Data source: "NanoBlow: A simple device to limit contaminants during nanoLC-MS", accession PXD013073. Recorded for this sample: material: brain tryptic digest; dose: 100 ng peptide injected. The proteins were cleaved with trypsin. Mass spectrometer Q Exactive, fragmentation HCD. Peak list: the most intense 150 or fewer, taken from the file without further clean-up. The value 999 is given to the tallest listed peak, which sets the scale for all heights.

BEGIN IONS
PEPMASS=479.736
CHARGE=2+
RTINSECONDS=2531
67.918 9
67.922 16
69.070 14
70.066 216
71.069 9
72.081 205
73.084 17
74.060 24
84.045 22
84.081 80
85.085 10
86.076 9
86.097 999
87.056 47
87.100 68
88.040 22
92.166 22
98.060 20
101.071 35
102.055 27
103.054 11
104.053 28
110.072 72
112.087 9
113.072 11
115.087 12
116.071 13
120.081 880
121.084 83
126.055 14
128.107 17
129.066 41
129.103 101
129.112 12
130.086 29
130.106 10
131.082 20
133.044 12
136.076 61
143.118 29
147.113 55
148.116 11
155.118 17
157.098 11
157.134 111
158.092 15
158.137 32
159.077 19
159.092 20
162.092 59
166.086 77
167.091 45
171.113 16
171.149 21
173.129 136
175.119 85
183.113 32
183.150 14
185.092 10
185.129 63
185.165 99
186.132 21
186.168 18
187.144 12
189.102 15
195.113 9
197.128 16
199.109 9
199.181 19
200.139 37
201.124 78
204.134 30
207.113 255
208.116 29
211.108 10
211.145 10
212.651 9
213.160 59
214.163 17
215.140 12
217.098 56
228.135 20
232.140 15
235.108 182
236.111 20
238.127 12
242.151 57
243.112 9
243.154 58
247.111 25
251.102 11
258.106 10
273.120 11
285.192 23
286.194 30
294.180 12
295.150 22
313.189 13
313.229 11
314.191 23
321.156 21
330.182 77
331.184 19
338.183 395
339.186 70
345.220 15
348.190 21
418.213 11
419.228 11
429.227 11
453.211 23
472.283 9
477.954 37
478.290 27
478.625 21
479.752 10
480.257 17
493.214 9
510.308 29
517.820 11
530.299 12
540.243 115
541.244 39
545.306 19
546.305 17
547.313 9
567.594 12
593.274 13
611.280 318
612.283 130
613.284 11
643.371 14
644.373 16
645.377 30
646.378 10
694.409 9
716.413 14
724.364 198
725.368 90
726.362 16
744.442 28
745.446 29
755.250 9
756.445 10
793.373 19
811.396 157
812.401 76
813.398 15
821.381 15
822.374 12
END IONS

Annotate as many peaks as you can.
{"175.119": "y1+ +R", "338.183": "y2+ +Y", "453.211": "y3+ +D", "540.243": "y4+ +S", "611.280": "y5+ +A", "724.364": "y6+ +I", "811.396": "y7+ +S", "235.108": "b2+ +FS", "348.190": "b3+ +I", "419.228": "b4+ +A", "158.092": "y1-NH3+", "321.156": "y2-NH3+", "593.274": "y5-H2O+", "217.098": "b2-H2O+", "330.182": "b3-H2O+", "207.113": "a2+", "131.082": "int. AS-CO", "157.134": "int. IA-CO", "159.077": "int. AS", "173.129": "int. SI-CO", "183.113": "int. SI-H2O", "185.129": "int. IA", "201.124": "int. SI", "86.097": "Imm-L/I", "88.040": "Imm-D", "112.087": "Imm-R-NH3", "120.081": "Imm-F", "136.076": "Imm-Y", "87.100": "Imm-L/I isotope", "121.084": "Imm-F isotope", "158.137": "int. IA-CO isotope", "186.132": "int. IA isotope", "208.116": "a2+ isotope", "236.111": "b2+ isotope", "331.184": "b3-H2O+ isotope", "339.186": "y2+ isotope", "541.244": "y4+ isotope", "612.283": "y5+ isotope", "613.284": "y5+ 2nd isotope", "725.368": "y6+ isotope", "812.401": "y7+ isotope", "813.398": "y7+ 2nd isotope"}

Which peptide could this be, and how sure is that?
1. FSIASDYR | 99%

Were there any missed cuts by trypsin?
There are none.

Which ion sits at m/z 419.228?
The m/z 419.228 peak is b4+, meaning the first 4 residues (FSIA), charge 1+.

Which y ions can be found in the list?
y1, y2, y3, y4, y5, y6 and y7.